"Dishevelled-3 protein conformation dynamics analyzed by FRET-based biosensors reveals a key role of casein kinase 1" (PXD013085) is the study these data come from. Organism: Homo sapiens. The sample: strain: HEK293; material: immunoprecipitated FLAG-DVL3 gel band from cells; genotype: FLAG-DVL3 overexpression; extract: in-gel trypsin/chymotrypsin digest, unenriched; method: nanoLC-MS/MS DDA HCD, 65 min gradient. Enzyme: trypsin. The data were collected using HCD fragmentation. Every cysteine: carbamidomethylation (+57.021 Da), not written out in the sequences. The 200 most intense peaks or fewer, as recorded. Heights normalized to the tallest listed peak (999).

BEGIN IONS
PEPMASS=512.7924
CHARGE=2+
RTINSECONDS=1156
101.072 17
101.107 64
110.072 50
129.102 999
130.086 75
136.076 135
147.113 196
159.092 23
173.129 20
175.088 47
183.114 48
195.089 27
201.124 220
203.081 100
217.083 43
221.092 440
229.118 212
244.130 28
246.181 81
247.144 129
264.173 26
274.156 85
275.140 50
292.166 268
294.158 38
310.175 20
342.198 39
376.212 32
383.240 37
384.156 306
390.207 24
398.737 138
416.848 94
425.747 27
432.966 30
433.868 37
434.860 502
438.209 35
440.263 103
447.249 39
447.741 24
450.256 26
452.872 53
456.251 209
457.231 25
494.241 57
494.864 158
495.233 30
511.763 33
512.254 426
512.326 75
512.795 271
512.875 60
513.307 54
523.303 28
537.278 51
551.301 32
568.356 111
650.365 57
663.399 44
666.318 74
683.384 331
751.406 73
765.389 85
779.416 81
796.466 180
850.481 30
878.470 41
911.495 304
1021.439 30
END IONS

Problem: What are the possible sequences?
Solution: LDIDKGHVK
How sure: firm, 99%

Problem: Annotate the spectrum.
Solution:
147.11 y1
246.18 y2
383.24 y3
440.26 y4
568.36 y5
683.38 y6
796.47 y7
398.74 y7++
911.50 y8
456.25 y8++
229.12 b2
457.23 b4
390.21 b7++
878.47 b8
129.10 y1-H2O
130.09 y1-NH3
447.25 y8-H2O++
447.74 y8-NH3++
201.12 a2
850.48 a8
512.80 precursor++
294.16 int. GHV
438.21 int. DKGH
101.11 imm K
110.07 imm H

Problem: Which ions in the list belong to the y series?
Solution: y1, y2, y3, y4, y5, y6, y7 and y8.

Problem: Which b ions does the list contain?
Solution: b2, b4, b7 and b8.

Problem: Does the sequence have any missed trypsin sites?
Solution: After K5; 1 in total.